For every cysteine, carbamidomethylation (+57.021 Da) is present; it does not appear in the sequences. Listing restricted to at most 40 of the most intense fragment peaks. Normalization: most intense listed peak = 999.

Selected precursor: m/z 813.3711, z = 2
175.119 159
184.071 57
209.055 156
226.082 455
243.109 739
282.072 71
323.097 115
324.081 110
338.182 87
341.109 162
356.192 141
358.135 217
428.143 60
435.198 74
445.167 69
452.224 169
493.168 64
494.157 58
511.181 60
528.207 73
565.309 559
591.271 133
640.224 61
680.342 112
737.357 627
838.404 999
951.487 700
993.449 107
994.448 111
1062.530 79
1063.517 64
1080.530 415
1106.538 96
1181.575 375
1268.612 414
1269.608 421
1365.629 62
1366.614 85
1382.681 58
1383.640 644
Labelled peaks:
y1: 175.119
y2: 338.182
y3: 452.224
y4: 565.309
y5: 680.342
y6: 737.357
y7: 838.404
y8: 951.487
y9: 1080.530
y10: 1181.575
y11: 1268.612
y12: 1383.640
b2: 243.109
b3: 358.135
b4: 445.167
y3-NH3: 435.198
y9-H2O: 1062.530
y12-H2O: 1365.629
y12-NH3: 1366.614
b2-NH3: 226.082
b3-NH3: 341.109
b4-NH3: 428.143
b5-H2O: 528.207
y11 isotope: 1269.608
ID: NQDSTELTGDINYR
Probability correct: 99%
Other possibilities: none close
Modifications: none; Chemical formula: C66H104N20O28; Precursor error: -3.2 ppm; Explained intensity: 84%; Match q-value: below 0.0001; Measured neutral mass: 1624.728 Da; Stretches of unproven order: N1-Q2

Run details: The protease used was trypsin. The technique used to fragment the peptides was HCD.